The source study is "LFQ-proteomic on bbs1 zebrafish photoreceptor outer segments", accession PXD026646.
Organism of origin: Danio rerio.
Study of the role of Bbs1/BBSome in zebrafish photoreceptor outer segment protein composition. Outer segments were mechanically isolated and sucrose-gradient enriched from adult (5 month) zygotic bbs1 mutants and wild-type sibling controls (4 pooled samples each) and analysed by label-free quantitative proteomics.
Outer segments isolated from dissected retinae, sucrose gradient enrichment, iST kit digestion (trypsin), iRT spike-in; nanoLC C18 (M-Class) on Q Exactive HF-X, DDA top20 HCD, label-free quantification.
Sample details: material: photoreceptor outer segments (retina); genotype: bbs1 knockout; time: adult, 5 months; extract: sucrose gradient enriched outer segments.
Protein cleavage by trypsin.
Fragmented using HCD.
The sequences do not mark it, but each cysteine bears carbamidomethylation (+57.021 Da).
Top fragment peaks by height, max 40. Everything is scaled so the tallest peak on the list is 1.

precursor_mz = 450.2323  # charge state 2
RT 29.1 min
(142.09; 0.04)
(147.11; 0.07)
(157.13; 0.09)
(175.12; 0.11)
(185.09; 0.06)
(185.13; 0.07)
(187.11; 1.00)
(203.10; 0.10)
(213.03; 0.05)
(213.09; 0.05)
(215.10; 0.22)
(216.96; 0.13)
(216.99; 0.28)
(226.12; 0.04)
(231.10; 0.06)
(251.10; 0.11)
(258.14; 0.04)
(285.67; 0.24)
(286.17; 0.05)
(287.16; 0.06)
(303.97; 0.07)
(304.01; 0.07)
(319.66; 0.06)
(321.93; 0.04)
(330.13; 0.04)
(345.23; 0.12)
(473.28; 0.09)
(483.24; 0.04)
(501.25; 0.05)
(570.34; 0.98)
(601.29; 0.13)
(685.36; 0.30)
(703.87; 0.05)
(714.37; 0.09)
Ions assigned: {"175.12": "y1 +R", "345.23": "y3 +GL", "473.28": "y4 +Q", "570.34": "y5 +P", "285.67": "y5²⁺", "685.36": "y6 +D", "215.10": "b2 +DV", "330.13": "b3 +D", "187.11": "a2", "185.09": "DP-CO internal", "213.09": "DP internal"}
Top hit: DVDPQGLR [0.99]
Precursor error: -0.9 ppm; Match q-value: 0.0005; Protein match: Dynamin-2 isoform X1 (dnm3b, A0AC58H7K5); Location: 192-199; Taxon: Danio rerio